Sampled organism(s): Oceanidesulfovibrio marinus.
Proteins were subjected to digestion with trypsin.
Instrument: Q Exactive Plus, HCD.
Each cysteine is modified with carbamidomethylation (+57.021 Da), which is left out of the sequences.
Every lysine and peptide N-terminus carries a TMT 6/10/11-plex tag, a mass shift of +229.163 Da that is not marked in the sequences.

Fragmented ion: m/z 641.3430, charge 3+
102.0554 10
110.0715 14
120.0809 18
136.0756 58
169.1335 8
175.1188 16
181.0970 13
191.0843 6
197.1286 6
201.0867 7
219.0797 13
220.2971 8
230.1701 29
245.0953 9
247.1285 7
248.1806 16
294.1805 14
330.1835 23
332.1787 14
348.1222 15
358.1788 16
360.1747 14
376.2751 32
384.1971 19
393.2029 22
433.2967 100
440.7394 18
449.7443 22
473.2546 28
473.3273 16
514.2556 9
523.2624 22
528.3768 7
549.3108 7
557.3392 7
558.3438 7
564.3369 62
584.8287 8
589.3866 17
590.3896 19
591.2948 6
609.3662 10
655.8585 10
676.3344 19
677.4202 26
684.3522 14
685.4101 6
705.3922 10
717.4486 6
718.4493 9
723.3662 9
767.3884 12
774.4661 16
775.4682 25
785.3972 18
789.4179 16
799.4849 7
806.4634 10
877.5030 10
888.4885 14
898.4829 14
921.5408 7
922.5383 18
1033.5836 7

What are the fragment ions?
376.28 = y1 +K, 433.30 = y2 +G, 564.34 = y3 +M, 677.42 = y4 +I, 806.46 = y5 +E, 877.50 = y6 +A, 473.25 = b3 +GAD, 684.35 = b5 +PN, 785.40 = b6 +T, 898.48 = b7 +L, 767.39 = b6-H2O, 348.12 = int(M(ox)AE), 102.06 = immonium E, 230.17 = tag ion

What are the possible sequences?
GADPNTLM(ox)AEIMGK
Probability: 0.99
Alternative assignments: n/a

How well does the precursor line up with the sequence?
Theoretical m/z 641.3424; mass error +0.9 ppm.

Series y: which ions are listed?
y1, y2, y3, y4, y5 and y6.

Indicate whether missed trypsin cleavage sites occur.
Count: 0.

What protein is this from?
Thiamine pyrophosphate-dependent dehydrogenase E1 component subunit alpha (E8L03_18790, A0ABX6NJI5), residues 77 to 90; the same sequence is also encoded elsewhere (other genes: 1).